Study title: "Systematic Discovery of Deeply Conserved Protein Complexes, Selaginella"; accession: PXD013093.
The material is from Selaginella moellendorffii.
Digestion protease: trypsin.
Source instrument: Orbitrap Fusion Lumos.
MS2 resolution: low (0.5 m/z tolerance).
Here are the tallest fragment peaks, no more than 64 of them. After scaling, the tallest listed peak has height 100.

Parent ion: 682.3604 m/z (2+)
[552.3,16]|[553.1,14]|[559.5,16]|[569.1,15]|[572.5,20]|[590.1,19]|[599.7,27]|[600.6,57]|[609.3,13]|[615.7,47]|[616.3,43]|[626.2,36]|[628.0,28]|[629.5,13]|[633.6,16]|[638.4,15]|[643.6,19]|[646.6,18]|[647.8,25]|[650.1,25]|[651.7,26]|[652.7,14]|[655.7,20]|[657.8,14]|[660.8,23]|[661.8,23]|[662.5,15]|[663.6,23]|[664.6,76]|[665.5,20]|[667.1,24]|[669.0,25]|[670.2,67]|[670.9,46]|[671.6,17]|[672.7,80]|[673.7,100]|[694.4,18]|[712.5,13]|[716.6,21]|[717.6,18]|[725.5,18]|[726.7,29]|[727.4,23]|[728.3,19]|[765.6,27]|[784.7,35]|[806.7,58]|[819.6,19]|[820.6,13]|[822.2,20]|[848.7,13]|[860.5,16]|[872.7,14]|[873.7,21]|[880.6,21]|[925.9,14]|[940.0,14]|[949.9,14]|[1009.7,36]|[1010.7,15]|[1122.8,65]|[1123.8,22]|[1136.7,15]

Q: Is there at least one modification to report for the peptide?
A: No modification to report.

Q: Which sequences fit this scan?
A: {"IKLEDAPEAYSK": "99%"}

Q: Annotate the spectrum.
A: {"b5": 599.7, "y11++": 626.2, "p-H2O++": 673.7, "y6": 694.4, "y7": 765.6, "y8": 880.6, "y9": 1009.7, "y9 M+1": 1010.7, "y10": 1122.8, "y10 M+1": 1123.8}

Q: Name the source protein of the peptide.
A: Enoyl reductase (ER) domain-containing protein (SELMODRAFT_96185, D8RK94), residues 392 to 403 (shared; other genes: 1).

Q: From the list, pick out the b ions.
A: b5.

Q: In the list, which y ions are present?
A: y6, y7, y8, y9, y10 and y11.

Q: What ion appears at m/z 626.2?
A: The ion y11++ gives the peak at m/z 626.2; it corresponds to the last 11 residues (KLEDAPEAYSK), charge 2+.